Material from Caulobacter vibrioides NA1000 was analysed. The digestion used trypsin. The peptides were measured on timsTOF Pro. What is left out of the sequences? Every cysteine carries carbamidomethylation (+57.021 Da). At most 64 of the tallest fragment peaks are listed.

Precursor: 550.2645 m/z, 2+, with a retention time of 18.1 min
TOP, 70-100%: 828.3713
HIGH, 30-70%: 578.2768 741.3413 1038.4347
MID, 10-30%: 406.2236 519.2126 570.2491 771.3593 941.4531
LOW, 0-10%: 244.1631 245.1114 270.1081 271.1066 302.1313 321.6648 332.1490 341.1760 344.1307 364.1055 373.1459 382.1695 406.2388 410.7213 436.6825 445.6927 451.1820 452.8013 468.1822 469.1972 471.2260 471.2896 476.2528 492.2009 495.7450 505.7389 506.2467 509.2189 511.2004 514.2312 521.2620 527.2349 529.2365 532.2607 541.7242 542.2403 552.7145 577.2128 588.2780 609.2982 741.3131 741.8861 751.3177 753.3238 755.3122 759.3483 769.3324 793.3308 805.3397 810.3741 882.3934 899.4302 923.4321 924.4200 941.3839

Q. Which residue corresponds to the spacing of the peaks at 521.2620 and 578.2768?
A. A residue mass of 57.0215, that of glycine (G), matches the observed gap of 57.0148.

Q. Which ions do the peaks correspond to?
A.
- y4, 406.2236
- y5 +D, 521.2620
- y6 +G, 578.2768
- y7 +Y, 741.3413
- y8 +S, 828.3713
- y9 +L, 941.4531
- y9++, 471.2260
- b9, 882.3934
- y8-H2O, 810.3741
- y9-H2O, 923.4321
- y9-NH3, 924.4200
- y10-H2O++, 505.7389
- b4-H2O, 341.1760
- a3, 244.1631

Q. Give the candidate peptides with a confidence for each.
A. ASLSYGDSTAK
Confidence in the match: 99%

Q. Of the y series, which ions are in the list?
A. y4, y5, y6, y7, y8 and y9.

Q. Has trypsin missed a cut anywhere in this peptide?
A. Zero.

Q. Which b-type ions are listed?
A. b9.